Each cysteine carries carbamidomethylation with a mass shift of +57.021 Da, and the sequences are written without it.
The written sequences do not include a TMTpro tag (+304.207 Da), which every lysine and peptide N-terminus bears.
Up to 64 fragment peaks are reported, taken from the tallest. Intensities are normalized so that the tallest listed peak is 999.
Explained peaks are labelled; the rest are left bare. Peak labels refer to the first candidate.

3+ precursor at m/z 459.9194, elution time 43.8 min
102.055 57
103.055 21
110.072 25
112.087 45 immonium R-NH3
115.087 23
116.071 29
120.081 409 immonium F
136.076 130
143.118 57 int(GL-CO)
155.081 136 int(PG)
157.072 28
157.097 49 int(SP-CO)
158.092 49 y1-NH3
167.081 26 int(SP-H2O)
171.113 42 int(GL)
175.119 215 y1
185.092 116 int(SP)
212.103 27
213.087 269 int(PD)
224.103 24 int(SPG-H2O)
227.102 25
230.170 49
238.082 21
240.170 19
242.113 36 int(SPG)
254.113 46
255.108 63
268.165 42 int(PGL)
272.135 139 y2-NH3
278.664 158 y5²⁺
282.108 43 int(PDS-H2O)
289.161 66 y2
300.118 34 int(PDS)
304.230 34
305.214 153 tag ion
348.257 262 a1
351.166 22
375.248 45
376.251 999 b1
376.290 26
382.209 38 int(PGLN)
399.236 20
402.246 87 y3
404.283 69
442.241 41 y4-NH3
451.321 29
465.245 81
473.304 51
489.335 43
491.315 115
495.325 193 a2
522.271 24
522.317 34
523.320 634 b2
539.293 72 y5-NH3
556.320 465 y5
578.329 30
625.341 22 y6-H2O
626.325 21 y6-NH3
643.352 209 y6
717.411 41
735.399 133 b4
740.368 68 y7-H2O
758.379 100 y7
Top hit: AFPDSPGLNR
Certainty: high
Other candidates: nothing close
Modified residues: only the fixed ones | Calculated monoisotopic mass: 1376.7373 Da | Explained intensity: 82% | Protein match: Sepiapterin reductase (SPR, P35270) | Taxon: Homo sapiens | Precursor neutral mass: 1376.736 Da | Order not shown by the fragments: P6-G7

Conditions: Sample origin: Homo sapiens. Recorded for this sample: strain: PC3; fraction: 8. The protein sample was treated with trypsin for digestion. Fragment spectra were generated by HCD and measured on Q Exactive.